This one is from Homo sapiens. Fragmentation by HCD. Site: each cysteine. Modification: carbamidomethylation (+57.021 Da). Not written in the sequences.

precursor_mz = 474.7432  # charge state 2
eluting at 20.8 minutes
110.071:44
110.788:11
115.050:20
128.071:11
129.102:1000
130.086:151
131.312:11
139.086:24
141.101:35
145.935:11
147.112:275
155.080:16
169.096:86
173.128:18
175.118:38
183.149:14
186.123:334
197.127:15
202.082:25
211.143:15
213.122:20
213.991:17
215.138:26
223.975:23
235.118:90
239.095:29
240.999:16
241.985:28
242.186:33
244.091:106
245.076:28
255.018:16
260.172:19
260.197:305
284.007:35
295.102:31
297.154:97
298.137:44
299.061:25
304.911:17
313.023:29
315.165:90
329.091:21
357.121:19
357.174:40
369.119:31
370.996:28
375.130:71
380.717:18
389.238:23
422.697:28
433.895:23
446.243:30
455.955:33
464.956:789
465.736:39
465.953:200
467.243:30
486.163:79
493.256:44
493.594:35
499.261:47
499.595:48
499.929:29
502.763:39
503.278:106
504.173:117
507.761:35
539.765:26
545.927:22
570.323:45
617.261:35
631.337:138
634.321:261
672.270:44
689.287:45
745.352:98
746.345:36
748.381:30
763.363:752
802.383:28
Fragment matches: y(1) = 147.11, y(2) = 260.20, y(3) = 389.24, y(4) = 503.28, y(5) = 634.32, y(6) = 763.36, b(2) = 186.12, b(3) = 315.17, b(6) = 689.29, b(7) = 802.38, y(1)-H2O = 129.10, y(1)-NH3 = 130.09, y(2)-H2O = 242.19, y(6)-H2O = 745.35, b(2)-NH3 = 169.10, b(3)-H2O = 297.15, b(3)-NH3 = 298.14, b(6)-NH3 = 672.27, prec-H2O²⁺ = 465.74, int. NE = 244.09, int. EMN-H2O = 357.12, int. NEI = 357.17, int. EMN = 375.13, int. EMNE = 504.17
ID: GKEMNEIK
Posterior probability: 0.99
Molecular formula: C39H69N11O14S
Theoretical neutral mass: 947.4746 Da
Explained intensity: 61%
Organism: Homo sapiens
Order taken from the database: G1-K2